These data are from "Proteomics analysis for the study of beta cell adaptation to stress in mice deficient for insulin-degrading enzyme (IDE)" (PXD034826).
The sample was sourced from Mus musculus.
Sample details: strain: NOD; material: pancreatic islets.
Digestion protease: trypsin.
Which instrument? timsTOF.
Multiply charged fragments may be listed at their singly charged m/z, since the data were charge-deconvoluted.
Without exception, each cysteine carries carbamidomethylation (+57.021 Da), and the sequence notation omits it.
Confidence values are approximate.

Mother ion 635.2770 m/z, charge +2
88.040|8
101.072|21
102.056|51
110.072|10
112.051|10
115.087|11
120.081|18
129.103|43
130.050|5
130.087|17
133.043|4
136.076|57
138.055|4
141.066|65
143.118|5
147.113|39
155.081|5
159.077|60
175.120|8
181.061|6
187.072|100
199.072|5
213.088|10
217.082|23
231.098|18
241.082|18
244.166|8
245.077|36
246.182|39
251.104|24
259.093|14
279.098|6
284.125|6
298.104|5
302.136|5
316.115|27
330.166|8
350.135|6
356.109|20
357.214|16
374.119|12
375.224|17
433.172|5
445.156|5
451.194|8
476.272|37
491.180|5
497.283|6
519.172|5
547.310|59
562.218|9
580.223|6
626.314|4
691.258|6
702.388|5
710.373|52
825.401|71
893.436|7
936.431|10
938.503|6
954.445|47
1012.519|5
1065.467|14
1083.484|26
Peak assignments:
b2 187.072
y7 825.401
a2 159.077
y5 547.310
imm. Y 136.076
y6 710.373
imm. E 102.056
y8 954.445
y1-H2O 129.103
y1 147.113
y2 246.182
y4 476.272
internal DE 245.077
b3 316.115
y9 1083.484
internal DY-CO 251.104
internal DE-CO 217.082
internal DEE-H2O 356.109
internal TE 231.098
internal EE-H2O 241.082
y3 375.224
y1-NH3 130.087
y3-H2O 357.214
y9-H2O 1065.467
internal EE 259.093
internal DEE 374.119
y8-H2O 936.431
internal TE-H2O 213.088
imm. D 88.040
internal TEV 330.166
internal DYA 350.135
internal ATE-H2O 284.125
internal DY 279.098
b4 445.156
b3-H2O 298.104
internal ATE 302.136
Rank 1: ADEEDYATEVK
Confidence: 99%
Modifications: none
Molecular formula: C53H80N12O24
Calculated mass: 1268.5408 Da
Bond coverage: 9 of 10
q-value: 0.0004
Organism: Mus musculus
Termini: one end was not made by the enzyme